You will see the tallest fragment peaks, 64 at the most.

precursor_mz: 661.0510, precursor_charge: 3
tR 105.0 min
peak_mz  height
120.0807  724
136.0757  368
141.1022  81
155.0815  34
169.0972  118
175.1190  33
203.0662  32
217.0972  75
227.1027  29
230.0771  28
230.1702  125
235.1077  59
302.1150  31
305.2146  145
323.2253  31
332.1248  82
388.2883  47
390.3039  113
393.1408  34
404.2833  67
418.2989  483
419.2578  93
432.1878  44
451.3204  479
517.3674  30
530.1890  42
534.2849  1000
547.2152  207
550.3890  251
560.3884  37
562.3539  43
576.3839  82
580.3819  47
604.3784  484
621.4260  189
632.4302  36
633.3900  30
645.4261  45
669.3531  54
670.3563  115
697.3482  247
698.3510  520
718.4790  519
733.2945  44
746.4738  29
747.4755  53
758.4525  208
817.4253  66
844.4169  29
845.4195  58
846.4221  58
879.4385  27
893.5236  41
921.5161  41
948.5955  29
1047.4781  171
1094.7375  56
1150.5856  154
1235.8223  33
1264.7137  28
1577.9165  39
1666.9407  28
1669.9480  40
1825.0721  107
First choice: (+304.21)-IWPGYNDLPAVK(+304.21)
Estimated confidence: 99%
Share of listed intensity explained: 44% | Backbone bonds with an ion: 9 of 11 | From protein: Cyclin-dependent kinase 11B (Cdk11b, P24788) | Organism: Mus musculus
Interpreted peaks:
- imm Y, 136.0757
- intact tag, 305.2146
- a1, 390.3039
- internal YND, 393.1408
- b1, 418.2989
- internal PGYN, 432.1878
- y1, 451.3204
- internal PGYND, 547.2152
- y2, 550.3890
- a2, 576.3839
- b2, 604.3784
- y3, 621.4260
- y4, 718.4790
- b4, 758.4525
- a5, 893.5236
- b5, 921.5161
- b7, 1150.5856

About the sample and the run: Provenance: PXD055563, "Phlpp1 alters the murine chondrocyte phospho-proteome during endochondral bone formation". The sample was sourced from Mus musculus. Sample conditions: material: chondrocytes; extract: total protein (unenriched); fraction: 05. Digest: trypsin. The data come from Orbitrap Fusion Lumos.